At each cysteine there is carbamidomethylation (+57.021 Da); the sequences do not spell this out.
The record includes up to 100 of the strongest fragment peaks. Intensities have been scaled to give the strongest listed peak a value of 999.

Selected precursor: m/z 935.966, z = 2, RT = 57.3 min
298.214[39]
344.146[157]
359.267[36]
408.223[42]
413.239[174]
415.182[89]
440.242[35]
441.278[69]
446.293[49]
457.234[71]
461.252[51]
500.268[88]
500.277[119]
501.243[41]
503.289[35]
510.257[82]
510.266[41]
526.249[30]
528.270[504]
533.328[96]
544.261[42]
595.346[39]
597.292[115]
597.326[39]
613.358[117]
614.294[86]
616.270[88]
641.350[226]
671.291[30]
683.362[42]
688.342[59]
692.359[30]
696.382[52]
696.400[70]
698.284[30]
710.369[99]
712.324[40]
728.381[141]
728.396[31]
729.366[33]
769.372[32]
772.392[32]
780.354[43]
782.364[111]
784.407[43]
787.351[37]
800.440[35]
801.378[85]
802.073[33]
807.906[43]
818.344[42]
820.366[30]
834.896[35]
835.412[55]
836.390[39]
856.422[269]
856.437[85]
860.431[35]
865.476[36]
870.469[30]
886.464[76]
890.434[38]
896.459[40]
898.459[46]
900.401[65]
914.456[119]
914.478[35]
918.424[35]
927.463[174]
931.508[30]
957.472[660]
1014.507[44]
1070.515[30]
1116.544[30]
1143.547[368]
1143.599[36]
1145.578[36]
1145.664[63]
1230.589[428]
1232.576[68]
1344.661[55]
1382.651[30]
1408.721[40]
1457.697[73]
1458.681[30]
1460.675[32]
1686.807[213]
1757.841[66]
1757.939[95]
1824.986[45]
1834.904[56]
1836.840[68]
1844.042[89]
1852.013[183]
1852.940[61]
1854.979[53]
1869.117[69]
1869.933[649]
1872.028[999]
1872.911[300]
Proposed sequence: IALDDLSWTCYSSVLK
Reliability: secure, 99%
Lower-ranked matches: nothing close
Intensity explained: 45%
Bond coverage: 13 of 15
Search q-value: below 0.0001
Source protein: T9SS C-terminal target domain-containing protein (D1632_05325, A0A3M7LCD2)
Species: Chryseobacterium nematophagum
Stretches of unproven order: V14-K16
Assigned peaks:
| m/z | ion |
|---|---|
| 298.214 | b3 |
| 344.146 | internal LDD |
| 359.267 | y3 |
| 413.239 | b4 |
| 415.182 | internal ALDD |
| 446.293 | y4 |
| 500.268 | a5 |
| 510.257 | b5-H2O |
| 528.270 | b5 |
| 533.328 | y5 |
| 613.358 | a6 |
| 641.350 | b6 |
| 696.400 | y6 |
| 710.369 | b7-H2O |
| 728.381 | b7 |
| 787.351 | y13²⁺ |
| 834.896 | y14-H2O²⁺ |
| 856.422 | y7 |
| 886.464 | a8 |
| 896.459 | b8-H2O |
| 914.456 | b8 |
| 927.463 | precursor-NH3²⁺ |
| 957.472 | y8 |
| 1143.547 | y9 |
| 1230.589 | y10 |
| 1458.681 | y12 |
| 1686.807 | y14 |
| 1757.841 | y15 |

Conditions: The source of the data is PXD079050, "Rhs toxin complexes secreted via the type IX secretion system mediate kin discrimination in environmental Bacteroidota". The sample originates from Chryseobacterium nematophagum. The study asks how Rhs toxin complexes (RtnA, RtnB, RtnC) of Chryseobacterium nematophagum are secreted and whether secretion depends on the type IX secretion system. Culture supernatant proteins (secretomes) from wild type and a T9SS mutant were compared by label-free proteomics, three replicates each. Sample details: material: culture supernatant (secreted proteins); genotype: wild type; time: overnight culture; extract: TCA precipitation. Peptides were produced with trypsin as the protease. Run on timsTOF HT.